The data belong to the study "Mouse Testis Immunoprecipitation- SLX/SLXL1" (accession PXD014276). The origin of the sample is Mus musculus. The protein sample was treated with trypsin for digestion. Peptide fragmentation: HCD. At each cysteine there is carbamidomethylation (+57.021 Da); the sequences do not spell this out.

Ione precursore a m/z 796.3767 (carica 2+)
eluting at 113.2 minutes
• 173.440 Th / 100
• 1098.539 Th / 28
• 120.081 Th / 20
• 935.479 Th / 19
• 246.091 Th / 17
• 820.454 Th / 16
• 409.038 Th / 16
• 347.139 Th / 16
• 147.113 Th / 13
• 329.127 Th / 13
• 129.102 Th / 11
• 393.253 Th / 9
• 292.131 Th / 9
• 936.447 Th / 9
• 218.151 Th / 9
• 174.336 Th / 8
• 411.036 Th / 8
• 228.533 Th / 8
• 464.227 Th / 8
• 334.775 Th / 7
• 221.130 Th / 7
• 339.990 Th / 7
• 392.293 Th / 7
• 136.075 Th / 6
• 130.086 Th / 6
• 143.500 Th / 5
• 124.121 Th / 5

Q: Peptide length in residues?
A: It has 13 residues.

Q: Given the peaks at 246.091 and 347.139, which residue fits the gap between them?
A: Subtraction gives 101.048, which matches the residue mass of threonine (T) (101.048).

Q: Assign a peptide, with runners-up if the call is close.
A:
- MNTFYDAQVEFVK | 0.99

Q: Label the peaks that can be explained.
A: imm. F 120.081; y1-H2O 129.102; y1-NH3 130.086; imm. Y 136.075; y1 147.113; b2 246.091; b3-H2O 329.127; b3 347.139; y3 393.253; y7 820.454; y8 935.479; y9 1098.539

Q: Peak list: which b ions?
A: b2 and b3.

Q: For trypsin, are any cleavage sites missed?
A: There are none.

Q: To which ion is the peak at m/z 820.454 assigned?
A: What appears at m/z 820.454 is y7, namely the last 7 residues (AQVEFVK), charge 1+.

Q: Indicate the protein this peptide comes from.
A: Tudor domain-containing protein 6 (Tdrd6, P61407), residues 491 to 503.